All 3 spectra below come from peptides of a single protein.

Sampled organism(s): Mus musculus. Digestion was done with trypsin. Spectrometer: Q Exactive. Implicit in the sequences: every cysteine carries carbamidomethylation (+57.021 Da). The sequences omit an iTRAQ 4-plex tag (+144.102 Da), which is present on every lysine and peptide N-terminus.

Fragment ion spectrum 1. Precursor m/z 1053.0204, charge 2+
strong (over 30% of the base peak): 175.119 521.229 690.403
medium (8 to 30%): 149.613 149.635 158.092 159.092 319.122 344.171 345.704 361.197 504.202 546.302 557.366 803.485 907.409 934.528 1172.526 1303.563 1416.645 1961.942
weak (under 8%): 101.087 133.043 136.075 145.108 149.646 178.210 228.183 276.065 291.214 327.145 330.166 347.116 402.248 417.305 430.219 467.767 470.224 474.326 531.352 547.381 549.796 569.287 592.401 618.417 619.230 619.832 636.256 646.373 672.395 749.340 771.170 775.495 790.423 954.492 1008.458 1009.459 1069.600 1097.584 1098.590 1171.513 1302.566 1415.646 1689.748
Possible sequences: {"KGTDIMYTGTLDCWR": "99%"}
Peaks accounted for: 133.043 [Imm-C(cam)], 136.075 [Imm-Y], 145.108 [intact tag], 158.092 [y1-NH3], 159.092 [Imm-W], 175.119 [y1], 276.065 [int(DC)], 319.122 [int(CW-CO)], 330.166 [int(TDI)], 344.171 [y2-NH3], 347.116 [int(CW)], 361.197 [y2], 417.305 [b1], 474.326 [b2], 504.202 [y3-NH3], 521.229 [y3], 547.381 [a3], 557.366 [b3-H2O], 619.230 [y4-NH3], 636.256 [y4], 672.395 [b4-H2O], 690.403 [b4], 749.340 [y5], 775.495 [a5], 803.485 [b5], 907.409 [y7], 934.528 [b6], 1008.458 [y8], 1069.600 [a7], 1097.584 [b7], 1098.590 [b7 isotope], 1171.513 [y9], 1302.566 [y10], 1415.646 [y11]

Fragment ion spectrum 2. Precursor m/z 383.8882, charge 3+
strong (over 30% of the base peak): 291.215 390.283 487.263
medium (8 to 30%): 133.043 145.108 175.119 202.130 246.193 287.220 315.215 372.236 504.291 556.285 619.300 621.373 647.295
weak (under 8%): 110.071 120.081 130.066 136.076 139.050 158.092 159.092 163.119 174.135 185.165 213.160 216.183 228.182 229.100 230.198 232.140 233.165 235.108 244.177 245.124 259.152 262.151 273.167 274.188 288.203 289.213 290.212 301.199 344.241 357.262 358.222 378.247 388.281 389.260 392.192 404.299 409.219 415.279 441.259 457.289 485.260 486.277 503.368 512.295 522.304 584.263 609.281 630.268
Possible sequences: {"GLGDCLVK": "99%"}
Peaks accounted for: 133.043 [Imm-C(cam)], 145.108 [intact tag], 174.135 [a1], 185.165 [int(LV-CO)], 202.130 [b1], 213.160 [int(LV)], 274.188 [y1-NH3], 287.220 [a2], 291.215 [y1], 315.215 [b2], 344.241 [a3], 372.236 [b3], 390.283 [y2], 409.219 [y6-H2O 2+], 487.263 [b4], 503.368 [y3], 619.300 [a5], 647.295 [b5]

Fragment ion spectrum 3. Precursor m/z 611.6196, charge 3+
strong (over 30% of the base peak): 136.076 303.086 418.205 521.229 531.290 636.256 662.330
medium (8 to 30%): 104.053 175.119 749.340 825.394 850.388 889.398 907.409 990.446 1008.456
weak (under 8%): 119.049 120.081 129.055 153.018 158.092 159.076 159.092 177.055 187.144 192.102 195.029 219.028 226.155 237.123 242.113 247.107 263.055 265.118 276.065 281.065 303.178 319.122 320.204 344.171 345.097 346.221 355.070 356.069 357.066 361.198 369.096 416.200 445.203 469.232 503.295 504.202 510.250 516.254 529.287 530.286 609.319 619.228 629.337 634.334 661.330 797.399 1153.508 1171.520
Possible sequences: {"GTDIMYTGTLDCWR": "99%"}
Peaks accounted for: 104.053 [Imm-M], 136.076 [Imm-Y], 158.092 [y1-NH3], 159.076 [int(TG)], 159.092 [Imm-W], 175.119 [y1], 237.123 [int(YT-CO)], 247.107 [int(YT-H2O)], 265.118 [int(YT)], 276.065 [int(DC)], 303.178 [b2], 344.171 [y2-NH3], 361.198 [y2], 418.205 [b3], 445.203 [y7-H2O 2+], 503.295 [a4], 504.202 [y3-NH3], 521.229 [y3], 531.290 [b4], 619.228 [y4-NH3], 634.334 [a5], 636.256 [y4], 662.330 [b5], 749.340 [y5], 797.399 [a6], 825.394 [b6], 850.388 [y6], 889.398 [y7-H2O], 907.409 [y7], 990.446 [y8-H2O], 1008.456 [y8], 1153.508 [y9-H2O], 1171.520 [y9]

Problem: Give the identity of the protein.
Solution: ADP/ATP translocase 2 (Slc25a5, P51881).

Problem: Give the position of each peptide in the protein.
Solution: GLGDCLVK (156-163), KGTDIMYTGTLDCWR (245-259), GTDIMYTGTLDCWR (246-259).

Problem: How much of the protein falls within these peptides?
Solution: Residue count: 23 covered of 298 total (8%).